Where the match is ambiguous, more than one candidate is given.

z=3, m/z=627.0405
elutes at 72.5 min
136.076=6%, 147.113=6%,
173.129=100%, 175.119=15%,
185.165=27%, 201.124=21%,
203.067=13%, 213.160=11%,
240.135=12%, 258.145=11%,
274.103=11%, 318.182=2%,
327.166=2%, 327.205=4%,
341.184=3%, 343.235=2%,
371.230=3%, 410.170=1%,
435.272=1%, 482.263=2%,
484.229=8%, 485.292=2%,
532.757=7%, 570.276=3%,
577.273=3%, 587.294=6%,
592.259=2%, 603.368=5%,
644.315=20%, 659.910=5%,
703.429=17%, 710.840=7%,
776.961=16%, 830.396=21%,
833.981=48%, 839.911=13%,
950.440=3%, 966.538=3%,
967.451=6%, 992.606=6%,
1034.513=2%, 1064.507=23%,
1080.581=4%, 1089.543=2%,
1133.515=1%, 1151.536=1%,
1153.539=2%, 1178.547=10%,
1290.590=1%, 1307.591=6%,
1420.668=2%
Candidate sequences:
1. VLNFSLGRPLPLHFLR (secure)
Modifications: none; Formula: C90H143N25O19; Mass error: +0.2 ppm; Protein: G2/mitotic-specific cyclin-B1 (Ccnb1, P24860); Position in protein: 289-304; Taxon: Mus musculus; Precursor neutral mass: 1878.100 Da; Residues whose order the peaks leave open: V1-L2, G7-R8, P9-H13, F14-L15
Fragment ions: y_1 (175.119); y_3 (435.272); y_8 (992.606); y_10²⁺ (603.368); y_11²⁺ (659.910); y_12²⁺ (703.429); y_13²⁺ (776.961); y_14²⁺ (833.981); b_2 (213.160); b_3 (327.205); a_2 (185.165)
Probable co-eluting peptide: SIGSLLENPHWGPWER (3+), giving b_2 (201.124); b_3 (258.145); y_4 (587.294); y_5 (644.315); y_6 (830.396); y_7 (967.451); y_8 (1064.507); y_9 (1178.547); y_10 (1307.591)

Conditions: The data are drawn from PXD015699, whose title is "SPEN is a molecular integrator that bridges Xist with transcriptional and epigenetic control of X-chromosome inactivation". Source organism: Mus musculus. The sample: material: nuclear extract; extract: GFP-trap immunoprecipitate. Protease: trypsin. Instrument and fragmentation method: Q Exactive HF-X, HCD.